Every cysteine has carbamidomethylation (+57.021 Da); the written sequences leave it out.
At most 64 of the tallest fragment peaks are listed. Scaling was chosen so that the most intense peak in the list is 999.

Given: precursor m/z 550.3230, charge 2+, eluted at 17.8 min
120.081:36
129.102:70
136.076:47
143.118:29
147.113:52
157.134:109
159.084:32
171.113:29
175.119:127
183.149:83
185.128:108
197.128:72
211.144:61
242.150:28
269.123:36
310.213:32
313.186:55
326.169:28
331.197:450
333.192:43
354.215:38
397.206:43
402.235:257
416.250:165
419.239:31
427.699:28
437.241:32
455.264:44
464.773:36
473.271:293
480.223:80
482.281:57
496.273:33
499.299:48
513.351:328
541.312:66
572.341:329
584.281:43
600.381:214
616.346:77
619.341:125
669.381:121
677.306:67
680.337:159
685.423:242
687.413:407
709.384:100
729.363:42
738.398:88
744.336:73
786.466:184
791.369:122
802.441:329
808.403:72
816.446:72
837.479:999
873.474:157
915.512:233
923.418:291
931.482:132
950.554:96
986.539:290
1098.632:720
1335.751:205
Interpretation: LAETLVAAPSK
Match confidence: 0.99
Chemical formula: C49H86N12O16; Precursor mass error: +2.7 ppm; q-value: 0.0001; Organism: Chlamydomonas reinhardtii; Order not shown by the fragments: L1-A2, P9-S10
Labelled peaks:
147.11	y1
331.20	y3
402.24	y4
473.27	y5
572.34	y6
685.42	y7
786.47	y8
915.51	y9
185.13	b2
129.10	y1-H2O
313.19	y3-H2O
455.26	y5-H2O
397.21	b4-H2O
157.13	a2
541.31	precursor-H2O++
242.15	int(VAA)

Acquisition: The sample was prepared from Chlamydomonas reinhardtii. Recorded for this sample: material: cells, membrane-enriched pellet; treatment: UV-B; time: 16 h; medium: High Salt Medium. Enzymatic digestion was performed using trypsin. Instrument used: Q Exactive HF.